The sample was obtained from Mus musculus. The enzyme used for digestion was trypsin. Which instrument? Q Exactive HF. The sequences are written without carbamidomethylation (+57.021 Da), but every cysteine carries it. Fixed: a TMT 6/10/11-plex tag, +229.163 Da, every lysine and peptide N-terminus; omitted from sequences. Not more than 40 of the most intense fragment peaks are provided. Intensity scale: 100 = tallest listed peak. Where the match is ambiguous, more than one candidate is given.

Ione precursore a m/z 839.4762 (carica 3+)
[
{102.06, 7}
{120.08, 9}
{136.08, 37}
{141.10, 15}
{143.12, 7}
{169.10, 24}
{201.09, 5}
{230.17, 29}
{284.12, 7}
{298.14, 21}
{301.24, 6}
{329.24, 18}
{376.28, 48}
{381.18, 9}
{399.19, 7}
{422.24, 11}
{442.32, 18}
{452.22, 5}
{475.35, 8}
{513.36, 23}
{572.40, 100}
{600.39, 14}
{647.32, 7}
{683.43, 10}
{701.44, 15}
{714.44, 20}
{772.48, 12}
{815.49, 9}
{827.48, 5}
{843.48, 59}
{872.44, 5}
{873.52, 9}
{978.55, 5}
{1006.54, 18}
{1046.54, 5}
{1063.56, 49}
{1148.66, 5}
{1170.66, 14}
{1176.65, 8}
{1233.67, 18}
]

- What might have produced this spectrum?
  VLASNEYGIGLPAETAEPVK - almost certain, 99%

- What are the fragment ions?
  * 572.40 = y3+
* 843.48 = b6+
* 1063.56 = b8+
* 376.28 = y1+
* 136.08 = imm Y
* 230.17 = cleaved tag
* 169.10 = internal PA
* 513.36 = b3+
* 298.14 = internal PAE
* 714.44 = b5+
* 329.24 = b1+
* 442.32 = b2+
* 1006.54 = b7+
* 1233.67 = b10+
* 701.44 = y4+
* 141.10 = internal PA-CO
* 600.39 = b4+
* 1170.66 = y9+
* 772.48 = y5+
* 683.43 = y4-H2O+
* 815.49 = a6+
* 873.52 = y6+
* 1176.65 = b9+
* 475.35 = y2+
* 102.06 = imm E
* 399.19 = internal PAET
* 301.24 = a1+
* 978.55 = a7+
* 1046.54 = b8-NH3+
* 201.09 = internal AE
* 1148.66 = a9+

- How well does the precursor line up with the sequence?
  A theoretical m/z of 839.4719 puts the error at +5.1 ppm.

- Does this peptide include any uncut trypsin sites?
  Count: 0.

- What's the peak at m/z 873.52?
  The peak at m/z 873.52 is assigned to y6+, which represents the last 6 residues (TAEPVK), charge 1+.